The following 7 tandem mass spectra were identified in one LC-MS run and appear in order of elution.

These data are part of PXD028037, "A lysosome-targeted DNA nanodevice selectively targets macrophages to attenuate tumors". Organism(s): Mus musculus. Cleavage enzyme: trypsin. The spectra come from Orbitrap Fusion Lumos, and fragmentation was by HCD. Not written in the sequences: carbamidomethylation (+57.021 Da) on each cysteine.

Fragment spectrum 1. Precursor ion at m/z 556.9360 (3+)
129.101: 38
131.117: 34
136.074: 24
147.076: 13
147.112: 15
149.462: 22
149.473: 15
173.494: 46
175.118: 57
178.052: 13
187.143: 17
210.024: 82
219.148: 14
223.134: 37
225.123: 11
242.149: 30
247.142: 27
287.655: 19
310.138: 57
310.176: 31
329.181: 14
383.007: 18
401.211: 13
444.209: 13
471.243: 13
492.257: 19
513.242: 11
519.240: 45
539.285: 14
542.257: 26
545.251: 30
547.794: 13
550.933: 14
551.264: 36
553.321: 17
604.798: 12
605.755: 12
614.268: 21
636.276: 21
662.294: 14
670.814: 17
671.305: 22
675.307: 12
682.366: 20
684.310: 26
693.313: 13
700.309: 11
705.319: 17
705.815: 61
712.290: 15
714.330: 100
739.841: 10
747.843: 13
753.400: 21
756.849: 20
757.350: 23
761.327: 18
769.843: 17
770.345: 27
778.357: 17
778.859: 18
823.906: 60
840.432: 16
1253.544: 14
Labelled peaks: {"y_1 +R": 175.118, "y_3(2+) +NR": 223.134, "y_4(2+) +E": 287.655, "y_10(2+)": 614.268, "y_11(2+) +I": 670.814, "y_12(2+) +S": 714.330, "y_13(2+) +Q": 778.357, "y_13(3+)": 519.240, "b_2 +LQ": 242.149, "b_3 +S": 329.181, "b_13(2+)": 747.843, "y_10-17(2+)": 605.755, "y_11-17(2+)": 662.294, "y_12-18(2+)": 705.319, "y_12-17(2+)": 705.815, "y_13-17(2+)": 769.843, "b_2-17": 225.123, "prec-18(3+)": 550.933, "prec-17(3+)": 551.264, "y_13-17(2+) M+1": 770.345, "y_13(2+) M+1": 778.859}
Proposed peptides:
- LQSIGTENTEENRR with a sodium ion in place of a proton (+21.982 Da) (unlocalised) 90%

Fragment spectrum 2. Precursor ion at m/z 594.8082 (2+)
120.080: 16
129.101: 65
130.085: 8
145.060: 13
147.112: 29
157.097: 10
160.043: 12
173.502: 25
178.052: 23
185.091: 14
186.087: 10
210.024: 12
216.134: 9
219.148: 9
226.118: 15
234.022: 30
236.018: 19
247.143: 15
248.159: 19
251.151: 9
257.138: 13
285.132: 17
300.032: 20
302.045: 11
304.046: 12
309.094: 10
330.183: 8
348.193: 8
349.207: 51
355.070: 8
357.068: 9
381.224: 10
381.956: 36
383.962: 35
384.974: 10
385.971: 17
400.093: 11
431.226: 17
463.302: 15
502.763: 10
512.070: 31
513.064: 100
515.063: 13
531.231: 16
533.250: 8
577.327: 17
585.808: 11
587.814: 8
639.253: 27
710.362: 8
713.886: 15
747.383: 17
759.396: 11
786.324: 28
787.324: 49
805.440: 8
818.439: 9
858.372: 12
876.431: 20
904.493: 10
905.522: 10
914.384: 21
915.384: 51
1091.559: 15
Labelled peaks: {"y_1 +K": 147.112, "y_4 +EQE": 533.250, "y_6 +TI": 747.383, "y_7 +E": 876.431, "y_8(2+) +K": 502.763, "y_9 +S": 1091.559, "b_2 +PS": 185.091, "y_1-18": 129.101, "y_1-17": 130.085, "a_2": 157.097}
Proposed peptides:
- PSKETIEQEK 90%
Mods: none

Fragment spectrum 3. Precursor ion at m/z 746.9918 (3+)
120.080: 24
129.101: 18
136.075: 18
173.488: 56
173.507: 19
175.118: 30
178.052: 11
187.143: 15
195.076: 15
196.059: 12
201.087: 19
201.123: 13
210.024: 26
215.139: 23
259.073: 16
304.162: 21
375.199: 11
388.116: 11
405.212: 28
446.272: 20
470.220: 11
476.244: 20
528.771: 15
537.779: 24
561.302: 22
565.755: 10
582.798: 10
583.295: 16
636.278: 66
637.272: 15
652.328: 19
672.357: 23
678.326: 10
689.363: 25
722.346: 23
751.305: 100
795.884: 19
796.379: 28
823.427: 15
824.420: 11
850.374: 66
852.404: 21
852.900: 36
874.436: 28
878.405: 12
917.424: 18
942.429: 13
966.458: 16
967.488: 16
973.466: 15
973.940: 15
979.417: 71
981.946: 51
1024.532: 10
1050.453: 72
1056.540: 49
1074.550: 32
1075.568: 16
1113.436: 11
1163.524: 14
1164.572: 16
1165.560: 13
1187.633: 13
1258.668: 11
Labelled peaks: {"y_1 +R": 175.118, "y_4 +TIG": 446.272, "y_5 +D": 561.302, "y_6 +Q": 689.363, "y_7 +Y": 852.404, "y_8 +N": 966.458, "y_13(2+)": 722.346, "y_14(2+) +F": 795.884, "y_15(2+) +N": 852.900, "y_16(2+) +E": 917.424, "y_17(2+) +E": 981.946, "y_12-17(2+)": 678.326, "b_2-18": 259.073, "b_3-18": 388.116, "b_9-18": 1113.436, "imm F": 120.080, "imm Y": 136.075, "y_14(2+) M+1": 796.379}
Proposed peptides:
- EM(ox)EENFALEAANYQDTIGR plus a sodium ion in place of a proton (+21.982 Da), site not determined 90%
Taxon: Mus musculus

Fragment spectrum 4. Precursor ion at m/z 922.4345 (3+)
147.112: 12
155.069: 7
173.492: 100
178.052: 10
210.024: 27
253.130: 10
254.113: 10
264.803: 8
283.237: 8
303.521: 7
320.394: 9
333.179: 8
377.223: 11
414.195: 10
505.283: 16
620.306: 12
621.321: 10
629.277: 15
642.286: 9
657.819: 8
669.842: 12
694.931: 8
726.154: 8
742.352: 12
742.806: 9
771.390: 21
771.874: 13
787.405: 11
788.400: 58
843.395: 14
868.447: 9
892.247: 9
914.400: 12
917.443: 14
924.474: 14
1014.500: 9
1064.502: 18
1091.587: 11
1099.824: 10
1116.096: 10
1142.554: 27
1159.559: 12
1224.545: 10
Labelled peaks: {"y_1 +K": 147.112, "y_3 +MV": 377.223, "y_4 +Q": 505.283, "y_5 +N(deam)": 620.306, "y_7 +PA": 788.400, "y_8 +E": 917.443, "y_9 +F": 1064.502, "y_10 +C": 1224.545, "b_5": 629.277, "b_6 +L": 742.352, "b_7 +T": 843.395, "b_10 +VAE": 1142.554, "b_14(2+)": 771.390, "b_8-18": 924.474, "b_12-18(2+)": 669.842}
Proposed peptides:
- AYHEQLTVAEITNACFEPAN(deam)QMVK 98%
Mods: deamidation on N20; Taxon: Mus musculus

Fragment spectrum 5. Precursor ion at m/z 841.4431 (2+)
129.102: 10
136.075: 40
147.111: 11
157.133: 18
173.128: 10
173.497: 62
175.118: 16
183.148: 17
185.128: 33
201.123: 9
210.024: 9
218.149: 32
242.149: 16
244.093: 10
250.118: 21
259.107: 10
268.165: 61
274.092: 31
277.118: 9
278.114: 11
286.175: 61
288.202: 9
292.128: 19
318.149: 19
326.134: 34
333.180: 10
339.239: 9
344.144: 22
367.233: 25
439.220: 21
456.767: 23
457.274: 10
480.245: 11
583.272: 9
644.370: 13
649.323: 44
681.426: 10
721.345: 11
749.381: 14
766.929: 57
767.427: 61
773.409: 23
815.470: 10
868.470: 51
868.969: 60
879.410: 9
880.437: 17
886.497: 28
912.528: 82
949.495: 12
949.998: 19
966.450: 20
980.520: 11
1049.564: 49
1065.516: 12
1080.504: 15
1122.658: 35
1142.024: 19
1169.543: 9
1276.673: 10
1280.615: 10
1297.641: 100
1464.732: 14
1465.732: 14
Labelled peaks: {"y_1 +K": 147.111, "y_2 +A": 218.149, "y_3 +D": 333.180, "y_4 +F": 480.245, "y_9": 1049.564, "y_11 +PE(na)": 1297.641, "y_11(2+)": 649.323, "y_13(2+) +TV": 749.381, "b_2 +AL": 185.128, "b_3 +T": 286.175, "b_13": 1464.732, "y_1-18": 129.102, "y_2-17": 201.123, "y_11-17": 1280.615, "b_3-18": 268.165, "b_4-18": 367.233, "a_2": 157.133, "b_13 M+1": 1465.732}
Proposed peptides:
- ALTVPELTQQVFDAK with a sodium ion in place of a proton (+21.982 Da); the site is not settled 90%
Taxon: Mus musculus

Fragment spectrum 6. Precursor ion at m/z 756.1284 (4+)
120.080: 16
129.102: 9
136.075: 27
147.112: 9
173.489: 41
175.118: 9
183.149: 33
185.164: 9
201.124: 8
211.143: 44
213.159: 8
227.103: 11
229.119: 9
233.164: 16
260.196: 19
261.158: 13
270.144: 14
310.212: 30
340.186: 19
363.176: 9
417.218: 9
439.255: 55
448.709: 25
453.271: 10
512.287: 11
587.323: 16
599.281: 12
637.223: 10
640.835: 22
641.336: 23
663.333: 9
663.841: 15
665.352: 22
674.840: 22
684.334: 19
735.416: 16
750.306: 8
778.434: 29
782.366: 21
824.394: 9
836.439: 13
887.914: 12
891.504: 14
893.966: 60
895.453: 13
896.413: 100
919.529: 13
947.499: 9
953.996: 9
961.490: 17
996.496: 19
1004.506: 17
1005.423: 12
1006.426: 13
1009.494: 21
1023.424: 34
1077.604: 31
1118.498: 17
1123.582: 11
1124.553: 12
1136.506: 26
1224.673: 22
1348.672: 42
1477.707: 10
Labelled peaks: {"y_1 +K": 147.112, "y_2 +L": 260.196, "y_4 +HD": 512.287, "y_6 +GD": 684.334, "y_8 +PD": 896.413, "y_8(2+)": 448.709, "y_9 +L": 1009.494, "y_12 +PEI": 1348.672, "y_12(2+)": 674.840, "y_13 +E": 1477.707, "y_16(2+) +PIV": 893.966, "b_9": 1023.424, "b_10 +I": 1136.506, "y_1-18": 129.102, "y_15-18(2+)": 836.439, "b_4-18": 417.218, "b_9-18": 1005.423, "b_10-18": 1118.498, "internal IVP": 310.212, "internal PEI": 340.186, "internal PIVE": 439.255, "internal PEIL": 453.271, "internal PDGDHD": 637.223, "internal PIVEPE": 665.352, "imm Y": 136.075, "b_9-18 M+1": 1006.426}
Proposed peptides:
- YASICQQN(deam)GIVPIVEPEILPDGDHDLK 85%
Mods: deamidation on N8

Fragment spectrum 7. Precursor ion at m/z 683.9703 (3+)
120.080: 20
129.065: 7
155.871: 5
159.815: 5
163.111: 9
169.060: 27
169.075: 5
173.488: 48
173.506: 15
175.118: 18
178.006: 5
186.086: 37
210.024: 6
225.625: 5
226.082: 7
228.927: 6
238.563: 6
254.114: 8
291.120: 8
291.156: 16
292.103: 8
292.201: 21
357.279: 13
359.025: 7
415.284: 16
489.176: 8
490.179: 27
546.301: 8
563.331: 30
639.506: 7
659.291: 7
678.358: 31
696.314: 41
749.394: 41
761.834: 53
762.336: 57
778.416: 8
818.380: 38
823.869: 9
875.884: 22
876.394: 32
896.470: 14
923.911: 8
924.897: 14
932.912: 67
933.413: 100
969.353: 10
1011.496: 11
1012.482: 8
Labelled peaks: {"y_1 +R": 175.118, "y_4 +QFL": 563.331, "y_5 +D": 678.358, "y_6 +A": 749.394, "y_7 +F": 896.470, "y_8 +D": 1011.496, "y_12(2+)": 696.314, "y_13(2+) +M": 761.834, "y_14(2+) +L": 818.380, "y_15(2+) +D": 875.884, "y_16(2+) +N": 932.912, "b_2 +GQ": 186.086, "b_6": 659.291, "y_4-17": 546.301, "y_16-18(2+)": 923.911, "b_2-17": 169.060, "imm F": 120.080, "y_13(2+) M+1": 762.336, "y_16(2+) M+1": 933.413}
Proposed peptides:
- GQNDLMGTAEDFADQFLR plus a sodium ion in place of a proton (+21.982 Da), site not determined 90%
Taxon: Mus musculus